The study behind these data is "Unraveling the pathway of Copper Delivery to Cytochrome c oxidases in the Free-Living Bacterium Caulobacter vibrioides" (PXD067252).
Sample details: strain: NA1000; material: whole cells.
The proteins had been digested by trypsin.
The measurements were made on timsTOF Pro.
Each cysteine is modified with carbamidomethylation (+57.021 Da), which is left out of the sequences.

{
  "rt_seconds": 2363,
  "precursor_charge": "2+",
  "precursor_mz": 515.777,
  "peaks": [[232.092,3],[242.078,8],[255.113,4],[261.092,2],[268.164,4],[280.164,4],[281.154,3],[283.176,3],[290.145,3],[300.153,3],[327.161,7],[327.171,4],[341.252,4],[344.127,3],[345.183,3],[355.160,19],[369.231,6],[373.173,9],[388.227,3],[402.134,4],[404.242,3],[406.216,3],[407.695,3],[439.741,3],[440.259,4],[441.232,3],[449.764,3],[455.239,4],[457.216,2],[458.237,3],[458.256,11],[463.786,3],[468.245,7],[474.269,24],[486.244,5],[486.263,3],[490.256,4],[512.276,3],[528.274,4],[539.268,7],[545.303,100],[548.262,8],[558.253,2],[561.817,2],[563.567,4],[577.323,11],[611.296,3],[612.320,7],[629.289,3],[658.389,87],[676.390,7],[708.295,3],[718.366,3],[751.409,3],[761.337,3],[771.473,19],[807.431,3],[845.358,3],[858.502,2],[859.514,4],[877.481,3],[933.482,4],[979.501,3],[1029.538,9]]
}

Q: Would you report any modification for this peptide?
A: Yes, the peptide is modified: deamidation on N1.

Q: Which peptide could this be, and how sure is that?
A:
* N(deam)GSLLAAIDR - confident, 98%

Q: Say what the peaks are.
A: y2 (290.145), y4 (474.269), y5 (545.303), y6 (658.389), y7 (771.473), y8 (858.502), b4 (373.173), b5 (486.263), y5-NH3 (528.274), b3-H2O (242.078), b4-H2O (355.160), b5-H2O (468.245), b7-NH3 (611.296), a3 (232.092)

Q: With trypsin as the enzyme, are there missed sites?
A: It has none.

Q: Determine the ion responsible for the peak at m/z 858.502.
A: The annotation at m/z 858.502 is y8, which stands for the last 8 residues (SLLAAIDR), charge 1+.

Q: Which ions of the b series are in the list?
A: b4 and b5.

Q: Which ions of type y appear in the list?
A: y2, y4, y5, y6, y7 and y8.